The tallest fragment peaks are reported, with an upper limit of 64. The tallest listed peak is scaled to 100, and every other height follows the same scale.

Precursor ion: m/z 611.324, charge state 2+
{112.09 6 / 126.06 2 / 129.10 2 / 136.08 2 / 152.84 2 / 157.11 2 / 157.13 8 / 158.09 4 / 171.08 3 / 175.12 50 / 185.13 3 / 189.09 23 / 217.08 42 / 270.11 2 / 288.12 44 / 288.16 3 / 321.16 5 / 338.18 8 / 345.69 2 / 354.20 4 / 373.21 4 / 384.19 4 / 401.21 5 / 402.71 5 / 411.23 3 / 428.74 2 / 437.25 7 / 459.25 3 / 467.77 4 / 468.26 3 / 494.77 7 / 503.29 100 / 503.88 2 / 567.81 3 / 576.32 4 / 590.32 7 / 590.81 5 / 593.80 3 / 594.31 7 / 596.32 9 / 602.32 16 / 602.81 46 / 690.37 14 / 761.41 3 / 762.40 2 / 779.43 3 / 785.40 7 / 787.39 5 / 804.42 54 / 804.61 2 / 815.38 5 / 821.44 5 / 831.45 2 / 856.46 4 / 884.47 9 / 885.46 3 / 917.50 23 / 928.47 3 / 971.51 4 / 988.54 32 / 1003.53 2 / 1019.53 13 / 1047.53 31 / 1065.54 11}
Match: SEAINNRVYR
Estimated confidence: secure
PTMs: none; Theoretical neutral mass: 1220.6262 Da; Intensity explained: 85%; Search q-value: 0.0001; Source protein: Hemerythrin HHE cation binding domain protein (DEACI_0744, A0A8S0WLN5); Measured neutral mass: 1220.633 Da; Residues the ladder does not order: N6-R7
Annotated peaks:
ion	m/z
immonium R-NH3	112.09
immonium Y	136.08
y1-H2O	157.11
AI-CO internal	157.13
y1-NH3	158.09
y1	175.12
AI internal	185.13
a2	189.09
b2	217.08
b3-H2O	270.11
b3	288.12
y2-NH3	321.16
y2	338.18
y5-NH3²⁺	345.69
y5²⁺	354.20
a4	373.21
b4	401.21
y6-NH3²⁺	402.71
y6²⁺	411.23
y3	437.25
y7²⁺	467.77
y8-NH3²⁺	494.77
y8²⁺	503.29
y9²⁺	567.81
y4-NH3	576.32
prec-H2O²⁺	602.32
prec-NH3²⁺	602.81
y5-NH3	690.37
b7	785.40
y6-NH3	804.42
y6	821.44
b8	884.47
y7-NH3	917.50
y8-NH3	988.54
a9	1019.53
b9	1047.53

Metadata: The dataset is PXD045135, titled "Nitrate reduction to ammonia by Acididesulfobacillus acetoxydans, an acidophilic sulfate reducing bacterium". The sample was obtained from Acididesulfobacillus acetoxydans. Recorded for this sample: strain: DSM 29876; material: cells; medium: anoxic basal medium with glycerol and yeast extract; time: mid-exponential phase; treatment: sulfate as electron acceptor (20 mM sulfate). Proteolysis was carried out with trypsin. The mass spectrometer used was Orbitrap Exploris 480, with HCD as the fragmentation method.